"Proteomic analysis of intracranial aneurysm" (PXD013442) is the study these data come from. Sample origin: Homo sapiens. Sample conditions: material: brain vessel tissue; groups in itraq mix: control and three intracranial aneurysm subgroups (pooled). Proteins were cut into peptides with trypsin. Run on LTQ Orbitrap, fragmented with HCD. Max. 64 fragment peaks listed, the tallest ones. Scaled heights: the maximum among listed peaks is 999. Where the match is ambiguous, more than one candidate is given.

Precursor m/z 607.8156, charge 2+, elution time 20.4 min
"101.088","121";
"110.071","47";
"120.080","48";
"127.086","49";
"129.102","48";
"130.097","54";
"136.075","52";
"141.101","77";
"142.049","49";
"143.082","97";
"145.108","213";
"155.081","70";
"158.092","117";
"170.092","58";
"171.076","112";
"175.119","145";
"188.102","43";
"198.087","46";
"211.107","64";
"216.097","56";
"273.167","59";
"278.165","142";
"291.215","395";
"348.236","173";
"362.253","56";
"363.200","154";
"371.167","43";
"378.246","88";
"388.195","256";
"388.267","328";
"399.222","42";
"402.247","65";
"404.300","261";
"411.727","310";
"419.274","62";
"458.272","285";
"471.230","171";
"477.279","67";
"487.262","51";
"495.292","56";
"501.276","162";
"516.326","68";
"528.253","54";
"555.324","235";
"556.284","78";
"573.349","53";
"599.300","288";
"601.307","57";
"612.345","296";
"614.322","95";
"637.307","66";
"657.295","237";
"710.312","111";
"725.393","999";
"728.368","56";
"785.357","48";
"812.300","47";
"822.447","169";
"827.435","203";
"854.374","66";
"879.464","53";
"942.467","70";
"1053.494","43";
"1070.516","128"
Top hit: (+144.10)-QDVD(-18.01)NASLAR
Estimated probability: 35%
Fragment matches: 599.300 parent-NH3^2+ | 388.195 b2 | 145.108 tag ion | 827.435 y8 | 175.119 y1 | 158.092 y1-NH3 | 614.322 y6-NH3 | 942.467 y9 | 273.167 b1 | 728.368 y7 | 487.262 b3 | 371.167 b2-NH3